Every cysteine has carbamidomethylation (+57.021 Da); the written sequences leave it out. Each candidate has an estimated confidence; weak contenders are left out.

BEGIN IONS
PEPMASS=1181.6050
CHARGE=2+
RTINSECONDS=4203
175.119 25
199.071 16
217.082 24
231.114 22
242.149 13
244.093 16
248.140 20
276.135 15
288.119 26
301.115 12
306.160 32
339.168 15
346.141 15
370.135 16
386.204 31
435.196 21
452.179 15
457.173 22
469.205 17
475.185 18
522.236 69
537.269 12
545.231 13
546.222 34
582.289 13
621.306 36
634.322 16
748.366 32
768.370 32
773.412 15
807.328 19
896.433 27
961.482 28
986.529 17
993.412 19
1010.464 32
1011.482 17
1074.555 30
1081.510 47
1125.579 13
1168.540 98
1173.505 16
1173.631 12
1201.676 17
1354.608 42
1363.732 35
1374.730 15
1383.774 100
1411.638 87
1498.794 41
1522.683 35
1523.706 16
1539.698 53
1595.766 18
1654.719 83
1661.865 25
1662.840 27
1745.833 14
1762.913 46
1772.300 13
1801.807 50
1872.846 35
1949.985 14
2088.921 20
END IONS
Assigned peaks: 244.093 b3; 301.115 b4; 582.289 b7-H2O; 634.322 y5; 748.366 y6; 961.482 y8; 1074.555 y9; 1173.631 y10; 1383.774 y12; 1498.794 y13; 1661.865 y14; 1762.913 y15
Proposed peptide: GEGGISVTYDPIVLNVNNMELK
How sure: almost certain, 99%
Neutral mass: 2361.195 Da; Order not fixed by the main ion series: G1-G3, I5-V7, P11-I12, N15-V16, N18-K22
Probably mixed in: QFSEAFDQGWSANQFVSEMR/2 at m/z 1182.52, with 175.119 y1; 276.135 b2; 306.160 y2; 522.236 y4; 621.306 y5; 768.370 y6; 896.433 y7; 1081.510 y9; 1168.540 y10; 1411.638 y12; 1539.698 y13; 1801.807 y15; 1872.846 y16; 2088.921 y18

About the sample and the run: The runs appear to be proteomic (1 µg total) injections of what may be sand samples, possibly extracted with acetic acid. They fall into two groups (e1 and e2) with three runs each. Peptides were produced with trypsin as the protease. Dissociation method: HCD.